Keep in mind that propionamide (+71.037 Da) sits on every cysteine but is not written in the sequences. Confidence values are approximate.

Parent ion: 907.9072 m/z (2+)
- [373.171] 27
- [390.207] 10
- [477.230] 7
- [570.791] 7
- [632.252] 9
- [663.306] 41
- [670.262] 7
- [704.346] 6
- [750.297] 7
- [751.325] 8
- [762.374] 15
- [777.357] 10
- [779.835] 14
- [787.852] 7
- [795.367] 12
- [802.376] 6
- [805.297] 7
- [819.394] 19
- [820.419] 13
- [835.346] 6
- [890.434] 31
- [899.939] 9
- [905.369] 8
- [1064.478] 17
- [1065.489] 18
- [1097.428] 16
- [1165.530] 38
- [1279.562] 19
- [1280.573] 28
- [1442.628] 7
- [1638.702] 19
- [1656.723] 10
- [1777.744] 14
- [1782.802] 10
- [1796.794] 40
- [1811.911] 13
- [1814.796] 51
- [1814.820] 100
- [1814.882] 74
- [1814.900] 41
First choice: SAVDYNTCAGVWSQDK, probability 99%
Elemental formula: C77H115N21O28S; Theoretical neutral mass: 1813.7941 Da; Matched intensity: 45%; Protein's organism: Homo sapiens; Observed mass: 1813.800 Da; Order not shown by the fragments: S1-A2, V3-D4, S13-K16
Peak labels: 373.171 b4 | 477.230 y4 | 663.306 y5 | 751.325 b7 | 762.374 y6 | 802.376 y7-NH3 | 819.394 y7 | 890.434 y8 | 1064.478 y9 | 1065.489 y9 13C | 1165.530 y10 | 1279.562 y11 | 1280.573 y11 13C | 1442.628 y12 | 1638.702 y14-H2O | 1656.723 y14 | 1814.796 precursor

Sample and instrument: The sample originates from Homo sapiens. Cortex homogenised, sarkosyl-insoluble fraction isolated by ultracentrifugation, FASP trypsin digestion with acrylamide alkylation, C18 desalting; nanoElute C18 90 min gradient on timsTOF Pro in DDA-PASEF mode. Enzymatic digestion was performed using trypsin. Instrument = timsTOF Pro.